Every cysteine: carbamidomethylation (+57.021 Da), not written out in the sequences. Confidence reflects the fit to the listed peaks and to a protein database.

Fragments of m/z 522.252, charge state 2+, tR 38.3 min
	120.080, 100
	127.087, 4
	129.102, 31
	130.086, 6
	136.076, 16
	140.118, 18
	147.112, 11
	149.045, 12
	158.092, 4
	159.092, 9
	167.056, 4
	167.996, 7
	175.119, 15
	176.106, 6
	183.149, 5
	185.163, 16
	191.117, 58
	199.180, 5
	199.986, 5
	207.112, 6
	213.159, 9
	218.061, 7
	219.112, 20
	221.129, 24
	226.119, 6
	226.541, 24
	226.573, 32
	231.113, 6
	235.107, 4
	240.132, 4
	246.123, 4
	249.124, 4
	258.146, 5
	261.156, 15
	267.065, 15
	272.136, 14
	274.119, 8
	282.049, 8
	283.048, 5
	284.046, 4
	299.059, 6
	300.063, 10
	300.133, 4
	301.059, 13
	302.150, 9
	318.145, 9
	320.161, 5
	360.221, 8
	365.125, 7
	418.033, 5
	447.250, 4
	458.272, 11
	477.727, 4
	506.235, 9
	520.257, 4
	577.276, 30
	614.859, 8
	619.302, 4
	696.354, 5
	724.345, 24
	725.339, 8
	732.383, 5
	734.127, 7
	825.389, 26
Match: AFTFGCVNK, 99%
Modifications: only the fixed ones
Elemental formula: C47H70N12O13S
Monoisotopic mass: 1042.4906 Da
Backbone bonds with an ion: 7 of 8
Precursor neutral mass: 1042.489 Da
Residues whose order the peaks leave open: A1-F2
Fragment assignments:
mz,ion
120.080,immonium F
191.117,a2
129.102,y1-H2O
577.276,y5
825.389,y7
221.129,internal FT-CO
724.345,y6
219.112,b2
261.156,y2
147.112,y1
506.235,b5-H2O
302.150,b3-H2O
360.221,y3
218.061,internal GC
365.125,internal FGC
130.086,y1-NH3
231.113,internal FT-H2O
320.161,b3
249.124,internal FT
520.257,y4
477.727,y8-H2O++

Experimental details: The origin of the sample is Arabidopsis thaliana. Digested with trypsin. The peptide ions were fragmented by HCD; the mass spectrometer was Orbitrap Exploris 480.